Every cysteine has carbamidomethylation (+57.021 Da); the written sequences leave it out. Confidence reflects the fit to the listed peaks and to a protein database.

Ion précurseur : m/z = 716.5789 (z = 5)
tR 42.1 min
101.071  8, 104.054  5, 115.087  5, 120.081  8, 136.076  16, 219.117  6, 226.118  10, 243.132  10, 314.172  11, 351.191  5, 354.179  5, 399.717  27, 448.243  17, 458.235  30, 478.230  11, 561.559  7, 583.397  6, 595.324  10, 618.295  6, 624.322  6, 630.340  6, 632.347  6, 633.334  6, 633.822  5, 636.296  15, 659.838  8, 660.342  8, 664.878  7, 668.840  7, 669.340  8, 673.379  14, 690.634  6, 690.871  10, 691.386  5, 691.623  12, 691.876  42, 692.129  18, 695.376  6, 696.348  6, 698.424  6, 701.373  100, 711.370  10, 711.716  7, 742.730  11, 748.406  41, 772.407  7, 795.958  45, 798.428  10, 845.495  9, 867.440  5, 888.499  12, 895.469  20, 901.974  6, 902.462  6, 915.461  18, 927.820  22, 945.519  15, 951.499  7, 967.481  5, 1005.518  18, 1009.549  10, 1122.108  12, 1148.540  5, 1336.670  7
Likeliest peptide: TARPFGAPPPADSAPQQNGQPLRPLVPDASKQ[+0.9840]RL
Est. probability: 75%
Could also be: TARPFGAPPPADSAPQQN[+0.9840]GQPLRPLVPDASKQRL [10%]; TARPFGAPPPADSAPQQNGQ[+0.9840]PLRPLVPDASKQRL [5%]
Positional isomers that this scan does not fully resolve.
Taxon: Homo sapiens
Precursor neutral mass: 3577.858 Da
Peak identities (top candidate):
immonium Q 101.071
immonium F 120.081
int(PQ) 226.118
b7++ 351.191
int(PQQ) 354.179
b8++ 399.717
b9++ 448.243
int(PPPAD) 478.230
b13-H2O++ 624.322
b6+ 630.340
b14-H2O++ 659.838
b14-H2O++ M+1 660.342
b14++ 668.840
b14++ M+1 669.340
y18+++ 673.379
b7+ 701.373
y20+++ 748.406
y14++ 795.958
b8+ 798.428
y16++ 888.499
b9+ 895.469
y26+++ 927.820
y17++ 945.519
y18++ 1009.549
y20++ 1122.108
b14+ 1336.670

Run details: Sample origin: Homo sapiens. The sample: strain: Jurkat; extract: K-GG peptide immunoprecipitation; method: SILAC triple labelling (light/medium/heavy), basic reversed-phase fractionation; fraction: basic reversed-phase fraction 6. The fragments were produced by HCD.